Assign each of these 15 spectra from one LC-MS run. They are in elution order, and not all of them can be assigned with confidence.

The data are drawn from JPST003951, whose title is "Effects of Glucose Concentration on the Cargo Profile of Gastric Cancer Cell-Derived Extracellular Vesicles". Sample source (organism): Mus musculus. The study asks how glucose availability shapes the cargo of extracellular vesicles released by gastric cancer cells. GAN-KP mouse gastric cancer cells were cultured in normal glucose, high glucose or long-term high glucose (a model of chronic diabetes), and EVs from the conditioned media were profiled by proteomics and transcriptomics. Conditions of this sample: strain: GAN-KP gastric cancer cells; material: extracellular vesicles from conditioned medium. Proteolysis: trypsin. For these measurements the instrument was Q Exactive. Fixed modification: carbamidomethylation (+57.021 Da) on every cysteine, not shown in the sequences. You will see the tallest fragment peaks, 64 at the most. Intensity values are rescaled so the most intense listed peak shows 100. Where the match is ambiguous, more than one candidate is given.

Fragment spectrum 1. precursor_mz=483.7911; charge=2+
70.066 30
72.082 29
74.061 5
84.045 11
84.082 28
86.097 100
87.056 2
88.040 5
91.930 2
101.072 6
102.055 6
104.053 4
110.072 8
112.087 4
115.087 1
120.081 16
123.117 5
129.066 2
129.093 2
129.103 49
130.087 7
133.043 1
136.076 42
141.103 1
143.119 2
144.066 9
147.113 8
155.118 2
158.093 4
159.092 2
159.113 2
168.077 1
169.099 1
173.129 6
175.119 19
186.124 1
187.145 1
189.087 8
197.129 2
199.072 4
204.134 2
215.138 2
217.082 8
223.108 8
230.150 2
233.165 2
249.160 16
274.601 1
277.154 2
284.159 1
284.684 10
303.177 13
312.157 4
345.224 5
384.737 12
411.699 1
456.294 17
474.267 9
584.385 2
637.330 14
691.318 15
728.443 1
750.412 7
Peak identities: nothing assigned
Proposed peptide: unassigned

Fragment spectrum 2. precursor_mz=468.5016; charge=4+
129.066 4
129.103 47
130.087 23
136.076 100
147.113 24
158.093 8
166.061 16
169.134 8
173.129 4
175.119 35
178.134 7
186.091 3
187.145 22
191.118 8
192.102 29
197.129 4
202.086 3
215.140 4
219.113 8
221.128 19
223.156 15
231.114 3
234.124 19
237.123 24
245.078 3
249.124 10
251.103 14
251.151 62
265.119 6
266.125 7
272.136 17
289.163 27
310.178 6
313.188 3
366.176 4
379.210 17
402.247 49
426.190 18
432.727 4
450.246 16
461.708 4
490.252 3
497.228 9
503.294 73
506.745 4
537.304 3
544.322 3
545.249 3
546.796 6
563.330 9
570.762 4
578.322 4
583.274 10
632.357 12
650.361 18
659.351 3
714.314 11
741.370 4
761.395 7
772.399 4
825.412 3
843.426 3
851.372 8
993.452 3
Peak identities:
m/z 129.066: int GA
m/z 158.093: y(1)-NH3
m/z 175.119: y(1)
m/z 187.145: int TL-CO
m/z 197.129: int TL-H2O
m/z 215.140: int TL
m/z 221.128: int FT-CO
m/z 223.156: a(2)
m/z 231.114: int FT-H2O
m/z 245.078: int DE
m/z 249.124: int FT
m/z 251.151: b(2)
m/z 266.125: int HQ
m/z 272.136: y(2)-NH3
m/z 289.163: y(2)
m/z 313.188: int QAL
m/z 379.210: b(3)
m/z 402.247: y(3)
m/z 450.246: b(4)
m/z 503.294: y(4)
m/z 546.796: b(11)²⁺
m/z 563.330: b(5)
m/z 632.357: y(5)-H2O
m/z 650.361: y(5)
m/z 761.395: y(6)-H2O
Proposed peptide: LHQALKGAGTDEFTLNR
Conf.: very high
Cleavages seen: 10 of 16; Source protein: Annexin A3 (Anxa3, O35639)

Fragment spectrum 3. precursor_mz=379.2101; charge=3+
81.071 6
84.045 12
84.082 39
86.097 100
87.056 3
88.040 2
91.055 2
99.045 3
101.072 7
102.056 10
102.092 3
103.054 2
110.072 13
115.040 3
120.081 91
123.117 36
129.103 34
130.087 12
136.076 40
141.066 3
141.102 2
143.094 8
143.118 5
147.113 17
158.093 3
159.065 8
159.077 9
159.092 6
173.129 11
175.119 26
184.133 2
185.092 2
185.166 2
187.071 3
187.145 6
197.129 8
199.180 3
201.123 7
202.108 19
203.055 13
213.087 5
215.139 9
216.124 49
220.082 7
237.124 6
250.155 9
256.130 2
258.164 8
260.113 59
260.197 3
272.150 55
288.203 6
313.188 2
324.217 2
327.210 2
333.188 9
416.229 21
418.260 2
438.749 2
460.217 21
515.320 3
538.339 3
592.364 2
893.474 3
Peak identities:
m/z 84.082: immonium K-NH3
m/z 86.097: immonium L/I
m/z 88.040: immonium D
m/z 158.093: y(1)-NH3
m/z 175.119: y(1)
m/z 258.164: b(5)²⁺
m/z 288.203: y(2)
m/z 515.320: b(5)
Proposed peptide: KTSVVDSMLR
Conf.: very low

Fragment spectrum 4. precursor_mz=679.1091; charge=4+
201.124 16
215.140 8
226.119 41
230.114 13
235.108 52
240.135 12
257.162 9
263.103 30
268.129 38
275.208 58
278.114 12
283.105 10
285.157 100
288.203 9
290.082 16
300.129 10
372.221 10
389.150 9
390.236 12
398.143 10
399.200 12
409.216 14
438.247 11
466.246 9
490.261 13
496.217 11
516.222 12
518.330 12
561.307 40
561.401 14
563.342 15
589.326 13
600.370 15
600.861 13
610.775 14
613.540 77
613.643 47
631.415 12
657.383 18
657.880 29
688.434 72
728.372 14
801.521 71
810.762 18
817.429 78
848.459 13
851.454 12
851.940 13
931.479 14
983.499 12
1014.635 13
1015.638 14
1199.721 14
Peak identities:
m/z 257.162: a(3)
m/z 268.129: b(3)-NH3
m/z 275.208: y(2)
m/z 285.157: b(3)
m/z 300.129: int NGQ
m/z 372.221: y(3)-H2O
m/z 389.150: int VCE
m/z 390.236: y(3)
m/z 399.200: int VNGQ
m/z 466.246: int LTNH
m/z 516.222: int TNHY
m/z 518.330: y(4)
m/z 563.342: y(10)-NH3²⁺
m/z 631.415: y(5)
m/z 657.383: y(12)²⁺
m/z 657.880: y(12)²⁺ iso1
m/z 688.434: y(6)
m/z 801.521: y(7)
m/z 851.454: y(15)²⁺
m/z 1014.635: y(9)
m/z 1015.638: y(9) iso1
m/z 1199.721: y(11)
Proposed peptide: NGLLTNHYVCEVNGQNVIGLKDKK
Conf.: high
Cleavages seen: 11 of 23; Source protein: Syntenin-2 (Sdcbp2, Q99JZ0)

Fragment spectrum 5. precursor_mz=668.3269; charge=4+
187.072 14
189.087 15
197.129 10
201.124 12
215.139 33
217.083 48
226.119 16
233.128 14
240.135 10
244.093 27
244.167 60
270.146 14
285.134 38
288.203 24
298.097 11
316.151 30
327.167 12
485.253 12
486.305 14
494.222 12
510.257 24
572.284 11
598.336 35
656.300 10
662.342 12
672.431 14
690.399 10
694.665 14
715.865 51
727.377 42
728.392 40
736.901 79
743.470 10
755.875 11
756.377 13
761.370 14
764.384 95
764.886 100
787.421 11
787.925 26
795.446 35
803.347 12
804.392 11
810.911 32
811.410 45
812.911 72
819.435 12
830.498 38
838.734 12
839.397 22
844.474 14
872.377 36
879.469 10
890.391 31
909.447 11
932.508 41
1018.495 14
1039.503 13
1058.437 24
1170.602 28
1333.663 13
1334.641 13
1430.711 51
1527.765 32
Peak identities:
m/z 226.119: b(3)-H2O
m/z 327.167: b(4)-H2O
m/z 485.253: y(3)
m/z 598.336: y(4)
m/z 715.865: y(11)²⁺
m/z 727.377: y(5)
m/z 755.875: y(12)-NH3²⁺
m/z 756.377: y(12)-NH3²⁺ iso1
m/z 764.384: y(12)²⁺
m/z 764.886: y(12)²⁺ iso1
m/z 804.392: y(13)-NH3²⁺
m/z 812.911: y(13)²⁺
m/z 838.734: y(21)³⁺
m/z 1170.602: y(9)
m/z 1333.663: y(10)
m/z 1430.711: y(11)
m/z 1527.765: y(12)
Proposed peptide: GVSTVFHCASPPPYSNNKELFYR
Conf.: high
Cleavages seen: 9 of 22; Source protein: Sterol-4-alpha-carboxylate 3-dehydrogenase, decarboxylating (Nsdhl, Q9R1J0)

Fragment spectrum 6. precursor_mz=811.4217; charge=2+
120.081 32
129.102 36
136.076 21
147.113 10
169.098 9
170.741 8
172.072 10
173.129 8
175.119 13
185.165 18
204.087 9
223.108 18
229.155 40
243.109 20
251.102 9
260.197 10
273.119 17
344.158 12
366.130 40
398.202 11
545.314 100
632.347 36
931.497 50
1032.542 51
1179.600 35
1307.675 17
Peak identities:
m/z 120.081: immonium F
m/z 129.102: y(1)-H2O
m/z 147.113: y(1)
m/z 172.072: int NG
m/z 173.129: a(2)
m/z 243.109: int NGA
m/z 260.197: y(2)
m/z 273.119: int TNG
m/z 344.158: int TNGA
m/z 545.314: y(5)
m/z 632.347: y(6)
m/z 931.497: y(9)
m/z 1032.542: y(10)
m/z 1179.600: y(11)
m/z 1307.675: y(13)
Proposed peptide: VTNGAFTGEISPGMIK
Conf.: very high
Cleavages seen: 8 of 15; Source protein: Triosephosphate isomerase (Tpi1, P17751)

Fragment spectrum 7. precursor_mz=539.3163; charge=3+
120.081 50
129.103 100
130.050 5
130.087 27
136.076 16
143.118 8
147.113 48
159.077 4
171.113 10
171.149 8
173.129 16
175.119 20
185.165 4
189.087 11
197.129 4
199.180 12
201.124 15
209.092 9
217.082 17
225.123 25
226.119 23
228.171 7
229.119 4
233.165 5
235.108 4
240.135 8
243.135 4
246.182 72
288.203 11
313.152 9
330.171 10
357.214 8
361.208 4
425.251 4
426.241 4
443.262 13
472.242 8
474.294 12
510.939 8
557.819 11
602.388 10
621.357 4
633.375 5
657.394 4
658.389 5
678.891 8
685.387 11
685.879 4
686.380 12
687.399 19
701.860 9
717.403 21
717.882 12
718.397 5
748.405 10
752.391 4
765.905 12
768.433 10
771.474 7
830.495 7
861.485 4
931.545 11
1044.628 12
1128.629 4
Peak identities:
m/z 129.103: y(1)-H2O
m/z 130.050: b(1)
m/z 130.087: y(1)-NH3
m/z 147.113: y(1)
m/z 225.123: b(2)-H2O
m/z 228.171: y(2)-H2O
m/z 243.135: b(2)
m/z 246.182: y(2)
m/z 330.171: b(3)
m/z 357.214: int LDK
m/z 361.208: y(3)
m/z 443.262: int LSNK
m/z 472.242: int DKLD
m/z 474.294: y(4)
m/z 602.388: y(5)
m/z 657.394: a(6)
m/z 678.891: y(12)-NH3²⁺
m/z 685.387: b(6)
m/z 685.879: b(12)²⁺
m/z 687.399: y(12)²⁺
m/z 717.403: y(6)
m/z 768.433: b(7)-H2O
m/z 830.495: y(7)
m/z 931.545: y(8)
m/z 1044.628: y(9)
Proposed peptide: [+42.0106]-SLSNKLTLDKLDVK
Conf.: very high
Cleavages seen: 12 of 13; Source protein: Phosphoglycerate kinase 1 (Pgk1, P09411)

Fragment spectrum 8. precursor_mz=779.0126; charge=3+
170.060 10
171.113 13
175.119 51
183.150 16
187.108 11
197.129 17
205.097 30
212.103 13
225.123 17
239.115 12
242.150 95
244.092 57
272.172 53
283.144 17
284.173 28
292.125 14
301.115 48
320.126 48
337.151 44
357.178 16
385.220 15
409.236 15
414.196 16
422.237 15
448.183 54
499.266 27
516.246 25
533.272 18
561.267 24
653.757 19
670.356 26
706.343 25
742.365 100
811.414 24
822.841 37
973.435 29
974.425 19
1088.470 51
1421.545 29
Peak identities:
m/z 205.097: b(2)
m/z 284.173: y(2)
m/z 301.115: int GDQ
m/z 320.126: b(3)
m/z 357.178: int DQI
m/z 385.220: y(3)
m/z 448.183: b(4)
m/z 499.266: y(4)
m/z 533.272: a(5)
m/z 561.267: b(5)
m/z 742.365: y(6)
m/z 822.841: y(14)-NH3²⁺
m/z 973.435: y(8)
m/z 1088.470: y(9)
Proposed peptide: FGDQILQIDGCDCAGWNTHK
Conf.: very high
Cleavages seen: 10 of 19; Source protein: Syntenin-2 (Sdcbp2, Q99JZ0)

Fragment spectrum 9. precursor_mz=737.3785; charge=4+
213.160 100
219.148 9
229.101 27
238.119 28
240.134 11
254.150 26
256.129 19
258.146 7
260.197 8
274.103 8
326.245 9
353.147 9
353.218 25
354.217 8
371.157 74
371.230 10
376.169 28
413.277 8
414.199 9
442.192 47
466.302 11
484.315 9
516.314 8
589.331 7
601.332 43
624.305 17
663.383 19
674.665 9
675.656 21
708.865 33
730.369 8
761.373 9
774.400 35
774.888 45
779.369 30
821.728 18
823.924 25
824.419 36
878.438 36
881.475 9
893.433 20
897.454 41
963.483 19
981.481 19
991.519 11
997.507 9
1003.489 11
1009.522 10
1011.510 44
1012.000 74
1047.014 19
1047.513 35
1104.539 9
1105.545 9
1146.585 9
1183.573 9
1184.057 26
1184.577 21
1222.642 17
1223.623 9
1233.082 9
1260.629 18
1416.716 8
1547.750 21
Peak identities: nothing assigned
Proposed peptide: no peptide assigned

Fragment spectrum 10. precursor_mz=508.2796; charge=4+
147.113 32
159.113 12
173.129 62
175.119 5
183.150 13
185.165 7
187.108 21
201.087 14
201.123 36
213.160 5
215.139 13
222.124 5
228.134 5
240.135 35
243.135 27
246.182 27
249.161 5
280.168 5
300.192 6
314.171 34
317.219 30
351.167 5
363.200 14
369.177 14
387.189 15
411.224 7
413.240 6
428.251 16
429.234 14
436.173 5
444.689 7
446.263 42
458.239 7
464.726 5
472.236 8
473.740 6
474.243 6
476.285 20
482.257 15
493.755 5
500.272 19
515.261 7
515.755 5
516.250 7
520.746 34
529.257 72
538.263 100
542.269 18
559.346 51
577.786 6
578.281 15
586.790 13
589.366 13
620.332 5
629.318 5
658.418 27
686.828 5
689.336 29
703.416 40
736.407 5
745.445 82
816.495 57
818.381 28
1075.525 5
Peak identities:
m/z 147.113: y(1)
m/z 159.113: y(3)²⁺
m/z 173.129: int LS-CO
m/z 185.165: int VL-CO
m/z 187.108: int SV
m/z 201.087: int EA
m/z 201.123: int LS
m/z 213.160: int VL
m/z 215.139: int LE-CO
m/z 240.135: b(2)-H2O
m/z 243.135: int LE
m/z 246.182: y(2)
m/z 300.192: y(3)-NH3
m/z 314.171: int LEA
m/z 317.219: y(3)
m/z 369.177: b(3)-H2O
m/z 387.189: b(3)
m/z 413.240: int VLEA
m/z 428.251: y(4)-H2O
m/z 429.234: y(4)-NH3
m/z 446.263: y(4)
m/z 458.239: b(12)³⁺
m/z 472.236: b(8)-H2O²⁺
m/z 516.250: b(4)-H2O
m/z 529.257: b(9)-H2O²⁺
m/z 538.263: b(9)²⁺
m/z 559.346: y(5)
m/z 577.786: b(10)-H2O²⁺
m/z 578.281: b(10)-NH3²⁺
m/z 586.790: b(10)²⁺
m/z 658.418: y(6)
m/z 745.445: y(7)
m/z 1075.525: b(9)
Proposed peptide: EKEFGDRVNPLSVLEAVK
Conf.: very high
Cleavages seen: 10 of 17; Source protein: Peroxiredoxin-like 2A (Prxl2a, Q9CYH2)

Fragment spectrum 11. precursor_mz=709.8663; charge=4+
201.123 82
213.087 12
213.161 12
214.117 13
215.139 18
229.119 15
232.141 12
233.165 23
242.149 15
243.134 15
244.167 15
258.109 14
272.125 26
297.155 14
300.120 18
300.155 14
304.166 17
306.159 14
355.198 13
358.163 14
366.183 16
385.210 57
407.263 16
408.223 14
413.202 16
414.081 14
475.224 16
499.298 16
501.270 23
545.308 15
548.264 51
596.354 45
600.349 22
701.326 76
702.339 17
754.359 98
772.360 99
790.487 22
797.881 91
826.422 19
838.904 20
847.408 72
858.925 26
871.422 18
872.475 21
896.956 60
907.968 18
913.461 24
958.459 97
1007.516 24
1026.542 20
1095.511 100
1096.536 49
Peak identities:
m/z 201.123: int SL
m/z 213.087: int PD
m/z 213.161: int LV
m/z 232.141: y(2)
m/z 258.109: int AEG
m/z 300.120: int SPD
m/z 300.155: int EGL
m/z 355.198: int SVAP
m/z 413.202: int PDSI
m/z 475.224: y(4)
m/z 548.264: y(10)²⁺
m/z 701.326: y(6)
m/z 754.359: y(14)²⁺
m/z 772.360: y(7)
m/z 797.881: y(15)²⁺
m/z 826.422: b(9)-H2O
m/z 838.904: y(16)-NH3²⁺
m/z 847.408: y(16)²⁺
m/z 871.422: y(8)
m/z 896.956: y(17)²⁺
m/z 913.461: b(10)-H2O
m/z 958.459: y(9)
m/z 1026.542: b(11)-H2O
m/z 1095.511: y(10)
Proposed peptide: TATSLAEGLSLVVSPDSIHSVAPENEGR
Conf.: high
Cleavages seen: 11 of 27; Source protein: Transmembrane protein 43 (Tmem43, Q9DBS1)

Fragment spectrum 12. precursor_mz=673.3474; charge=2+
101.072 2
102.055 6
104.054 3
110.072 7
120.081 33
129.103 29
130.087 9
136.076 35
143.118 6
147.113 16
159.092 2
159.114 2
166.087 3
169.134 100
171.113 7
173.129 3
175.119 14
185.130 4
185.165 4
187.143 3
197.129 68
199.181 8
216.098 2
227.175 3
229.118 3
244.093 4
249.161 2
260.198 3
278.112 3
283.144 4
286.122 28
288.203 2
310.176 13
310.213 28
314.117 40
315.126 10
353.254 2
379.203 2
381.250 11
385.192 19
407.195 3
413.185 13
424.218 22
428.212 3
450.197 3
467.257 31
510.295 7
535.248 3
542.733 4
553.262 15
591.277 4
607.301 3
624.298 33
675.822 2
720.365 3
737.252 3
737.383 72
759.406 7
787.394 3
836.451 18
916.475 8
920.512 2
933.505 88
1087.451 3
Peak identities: nothing assigned
Proposed peptide: unassigned

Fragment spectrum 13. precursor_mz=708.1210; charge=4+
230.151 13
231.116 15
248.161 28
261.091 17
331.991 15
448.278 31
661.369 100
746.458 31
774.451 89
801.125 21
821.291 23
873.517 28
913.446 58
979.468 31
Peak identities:
m/z 230.151: y(2)-H2O
m/z 231.116: int VM
m/z 248.161: y(2)
m/z 261.091: int ME
m/z 448.278: y(4)
m/z 661.369: b(5)
m/z 746.458: a(6)
m/z 774.451: b(6)
m/z 873.517: b(7)
m/z 913.446: y(16)²⁺
Proposed peptide: RDYLLLVMEATDDGRLLEYDTVTK
Conf.: high
Cleavages seen: 6 of 23; Source protein: Adipocyte plasma membrane-associated protein (Apmap, Q9D7N9)

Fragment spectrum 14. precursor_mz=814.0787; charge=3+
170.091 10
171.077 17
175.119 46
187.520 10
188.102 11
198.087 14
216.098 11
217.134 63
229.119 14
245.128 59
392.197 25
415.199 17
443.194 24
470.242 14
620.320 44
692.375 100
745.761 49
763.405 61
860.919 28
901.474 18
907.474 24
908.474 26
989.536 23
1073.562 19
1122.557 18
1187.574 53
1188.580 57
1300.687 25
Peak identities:
m/z 175.119: y(1)
m/z 188.102: a(2)
m/z 198.087: b(2)-H2O
m/z 216.098: b(2)
m/z 229.119: int ID
m/z 245.128: y(2)-NH3
m/z 392.197: int PFF
m/z 443.194: b(4)-NH3
m/z 692.375: y(6)
m/z 763.405: y(7)
m/z 860.919: y(15)²⁺
m/z 908.474: y(16)-H2O²⁺
m/z 1122.557: b(9)-H2O
m/z 1187.574: y(11)
m/z 1188.580: y(11) iso1
m/z 1300.687: y(12)
Proposed peptide: QSPFFLYWAIDATHAPVYASR
Conf.: high
Cleavages seen: 7 of 20; Source protein: N-acetylgalactosamine-6-sulfatase (Galns, Q571E4)

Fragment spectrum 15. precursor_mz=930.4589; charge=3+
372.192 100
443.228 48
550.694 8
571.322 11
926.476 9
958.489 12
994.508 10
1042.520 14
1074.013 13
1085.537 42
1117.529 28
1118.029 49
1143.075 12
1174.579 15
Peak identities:
m/z 372.192: b(3)
m/z 443.228: b(4)
m/z 571.322: y(10)²⁺
m/z 926.476: y(17)-CH4SO²⁺
m/z 958.489: y(17)²⁺
m/z 1074.013: y(19)²⁺
m/z 1085.537: y(20)-CH4SO²⁺
m/z 1117.529: y(20)²⁺
m/z 1118.029: y(20)²⁺ iso1
Proposed peptide: [-17.0265]-QLFALSCAAEEQGM[+15.9949]LPEDLSGVIRR
Conf.: high
Cleavages seen: 6 of 24; Source protein: Guanine nucleotide-binding protein G(i) subunit alpha-2 (Gnai2, P08752)